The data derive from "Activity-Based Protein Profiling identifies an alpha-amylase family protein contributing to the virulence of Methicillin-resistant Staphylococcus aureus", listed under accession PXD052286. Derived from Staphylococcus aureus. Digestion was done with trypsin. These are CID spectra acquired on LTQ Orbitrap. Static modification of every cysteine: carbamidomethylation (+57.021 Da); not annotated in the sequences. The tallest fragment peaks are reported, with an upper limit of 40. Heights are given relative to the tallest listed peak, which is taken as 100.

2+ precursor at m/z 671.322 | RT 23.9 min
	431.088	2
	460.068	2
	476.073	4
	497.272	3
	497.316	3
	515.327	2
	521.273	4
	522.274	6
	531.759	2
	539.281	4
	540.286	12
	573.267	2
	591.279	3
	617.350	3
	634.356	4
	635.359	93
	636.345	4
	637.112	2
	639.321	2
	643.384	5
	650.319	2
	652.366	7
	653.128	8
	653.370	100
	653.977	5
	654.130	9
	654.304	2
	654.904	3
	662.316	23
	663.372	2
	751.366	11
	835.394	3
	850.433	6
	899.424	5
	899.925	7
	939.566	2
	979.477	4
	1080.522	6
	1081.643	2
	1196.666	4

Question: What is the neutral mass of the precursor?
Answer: Applying (m/z − 1.00728) × 2 yields 1340.629 Da.

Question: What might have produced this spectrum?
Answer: FNTEVTENLM[+15.9949]K [0.99]

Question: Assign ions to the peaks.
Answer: precursor-H2O²⁺ 662.316, y6 751.366, y9 1080.522, y7 850.433, y4 521.273, y8 979.477, b5 591.279, b5-H2O 573.267, y5 650.319, precursor-CH4SO²⁺ 639.321, y9-H2O²⁺ 531.759

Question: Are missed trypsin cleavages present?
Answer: Zero missed sites.

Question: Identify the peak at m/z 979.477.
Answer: The peak at m/z 979.477 belongs to y8, i.e. the last 8 residues (EVTENLMK), charge 1+.